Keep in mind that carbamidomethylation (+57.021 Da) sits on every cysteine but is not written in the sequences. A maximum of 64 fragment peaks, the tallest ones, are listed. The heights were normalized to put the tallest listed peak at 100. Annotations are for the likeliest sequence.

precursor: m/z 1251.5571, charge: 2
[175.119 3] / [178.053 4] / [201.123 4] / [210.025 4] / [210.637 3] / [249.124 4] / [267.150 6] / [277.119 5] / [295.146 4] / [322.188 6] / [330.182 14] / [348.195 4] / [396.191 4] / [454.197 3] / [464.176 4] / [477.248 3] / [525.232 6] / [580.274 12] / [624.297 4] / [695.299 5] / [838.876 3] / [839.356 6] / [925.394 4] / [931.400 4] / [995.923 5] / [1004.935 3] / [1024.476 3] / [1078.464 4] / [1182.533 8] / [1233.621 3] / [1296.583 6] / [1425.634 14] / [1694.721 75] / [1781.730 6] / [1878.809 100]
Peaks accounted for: 175.119 y1, 322.188 y2, 580.274 y4, 695.299 y5, 1024.476 y8, 1182.533 y10, 1296.583 y11, 1425.634 y12, 1694.721 y15, 1878.809 y17, 201.123 b2, 348.195 b3, 624.297 b5, 839.356 y15-NH3++, 931.400 y17-NH3++, 995.923 y18-NH3++, 330.182 b3-H2O, 477.248 b4-H2O, 249.124 TF internal, 267.150 FF-CO internal, 277.119 FE internal, 295.146 FF internal, 396.191 TFF internal, 525.232 TFFE internal
Interpretation: VTFFEPSPGDENGTSNKDEEFR
Conf.: 99%
Runners-up: none
Modifications: none
Formula: C108H156N28O41
Precursor mass error: +0.5 ppm
Matched intensity: 88%
Bond coverage: 12 of 21
Observed mass: 2501.100 Da
Residues whose order the peaks leave open: V1-T2, F4-E5, P6-S7, P8-D10, G13-T14, S15-K17

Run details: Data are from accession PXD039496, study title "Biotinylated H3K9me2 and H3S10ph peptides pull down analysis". Biological source: Mus musculus. The digest was prepared with trypsin. Spectra were acquired on Orbitrap Fusion Lumos. Fragment m/z values are singly charged equivalents where a charge could be assigned, and as recorded otherwise.